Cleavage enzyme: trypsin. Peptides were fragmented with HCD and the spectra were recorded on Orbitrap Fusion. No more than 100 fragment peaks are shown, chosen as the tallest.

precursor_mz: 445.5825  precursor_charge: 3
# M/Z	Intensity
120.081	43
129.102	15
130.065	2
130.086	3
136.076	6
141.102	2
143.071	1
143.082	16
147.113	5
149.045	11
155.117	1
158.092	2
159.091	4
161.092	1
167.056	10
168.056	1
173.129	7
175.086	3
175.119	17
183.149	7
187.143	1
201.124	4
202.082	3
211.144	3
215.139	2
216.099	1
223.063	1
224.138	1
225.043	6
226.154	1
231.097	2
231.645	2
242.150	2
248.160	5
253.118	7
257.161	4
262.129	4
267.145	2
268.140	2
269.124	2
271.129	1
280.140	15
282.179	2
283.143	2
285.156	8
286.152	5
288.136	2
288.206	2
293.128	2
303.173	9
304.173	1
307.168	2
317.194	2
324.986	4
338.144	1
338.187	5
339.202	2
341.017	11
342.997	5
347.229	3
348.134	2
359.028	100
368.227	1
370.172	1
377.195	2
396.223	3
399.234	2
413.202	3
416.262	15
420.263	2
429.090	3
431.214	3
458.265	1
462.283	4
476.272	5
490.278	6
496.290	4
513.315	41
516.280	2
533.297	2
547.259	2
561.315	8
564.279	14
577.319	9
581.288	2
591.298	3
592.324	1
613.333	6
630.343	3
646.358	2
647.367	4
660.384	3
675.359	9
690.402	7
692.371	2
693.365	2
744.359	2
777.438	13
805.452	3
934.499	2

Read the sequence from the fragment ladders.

The precursor is at m/z 445.5825, its charge is 3+, and its neutral mass is 1333.726 Da.

y series read C-terminus first; origin at water plus a proton (19.018):
y1 175.119: +156.101 = R
y3 416.262: +241.143 = possibly L/I + Q (order not shown)
y4 513.315: +97.053 = P
y5 660.384: +147.069 = F
Spacing between the final y ion and MH+: 674.35 = a stretch of undetermined residues

b ladder, starting at 1.007 for a proton, read from the N-terminus:
b2 143.082: +142.075 = a gap consistent with A + A
b3 280.140: +137.058 = H
b4 377.195: +97.055 = P
b5 490.278: +113.083 = L/I
b6 561.315: +71.037 = A
b7 675.359: +114.044 = N

Together the steps give <gap 142.075>HPLANFP<gap 241.143>R, with each open stretch written as its mass. Mass does not tell L from I, so L stands for either.

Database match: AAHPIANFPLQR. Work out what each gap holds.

142.075 Da is AA, whose residues add up to 142.074.
241.143 Da is LQ, whose residues add up to 241.143.
Whole peptide: calculated 1333.726 Da, measured 1333.726.

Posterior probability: 0.99
Assignments: imm(F) = 120.081, b2 = 143.082, y1-NH3 = 158.092, y1 = 175.119, y4++ = 257.161, b3-H2O = 262.129, b3 = 280.140, PIA internal = 282.179, y2-NH3 = 286.152, b7++ = 338.187, PLQ internal = 339.202, b4 = 377.195, PIAN internal = 396.223, y3-NH3 = 399.234, y3 = 416.262, a5 = 462.283, b5 = 490.278, y4-NH3 = 496.290, y4 = 513.315, b6 = 561.315, a7 = 647.367, y5 = 660.384, b7 = 675.359